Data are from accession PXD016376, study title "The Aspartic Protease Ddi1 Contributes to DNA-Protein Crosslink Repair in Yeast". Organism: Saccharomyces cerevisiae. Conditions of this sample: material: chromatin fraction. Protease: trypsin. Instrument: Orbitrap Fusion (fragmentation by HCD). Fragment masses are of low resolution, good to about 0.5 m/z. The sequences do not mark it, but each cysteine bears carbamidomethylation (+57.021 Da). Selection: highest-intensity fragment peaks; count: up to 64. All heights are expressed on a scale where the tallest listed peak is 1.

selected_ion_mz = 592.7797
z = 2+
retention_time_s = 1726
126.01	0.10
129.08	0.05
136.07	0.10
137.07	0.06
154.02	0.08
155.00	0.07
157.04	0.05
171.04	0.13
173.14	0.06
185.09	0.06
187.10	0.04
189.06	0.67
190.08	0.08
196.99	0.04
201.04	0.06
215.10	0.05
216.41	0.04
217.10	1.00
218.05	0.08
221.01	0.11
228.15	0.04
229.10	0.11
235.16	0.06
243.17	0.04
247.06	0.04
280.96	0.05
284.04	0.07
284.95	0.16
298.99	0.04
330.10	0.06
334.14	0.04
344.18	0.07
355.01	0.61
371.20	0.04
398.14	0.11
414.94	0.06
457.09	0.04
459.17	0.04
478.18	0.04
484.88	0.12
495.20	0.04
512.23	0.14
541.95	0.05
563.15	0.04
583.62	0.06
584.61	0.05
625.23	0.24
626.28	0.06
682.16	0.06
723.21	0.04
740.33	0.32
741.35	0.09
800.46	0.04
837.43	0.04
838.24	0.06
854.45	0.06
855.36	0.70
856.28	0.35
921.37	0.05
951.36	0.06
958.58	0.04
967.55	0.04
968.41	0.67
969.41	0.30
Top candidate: SEIDDLNNEK[+8.0142] [secure]
Monoisotopic mass: 1183.5448 Da
Mass error: +0.0 ppm
Explained intensity: 61%
Bonds covered: 7 of 9
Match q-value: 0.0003
Observed mass: 1183.545 Da
Residues the ladder does not order: S1-E2, E9-K10
What each peak is: a2 189.06, b2 217.10, y2 284.04, b3 330.10, y3 398.14, y8(2+) 484.88, y4-NH3 495.20, y4 512.23, y5 625.23, y5 13C 626.28, y6-NH3 723.21, y6 740.33, y6 13C 741.35, y7-NH3 838.24, y7 855.36, y7 13C 856.28, y8-NH3 951.36, y8 968.41, y8 13C 969.41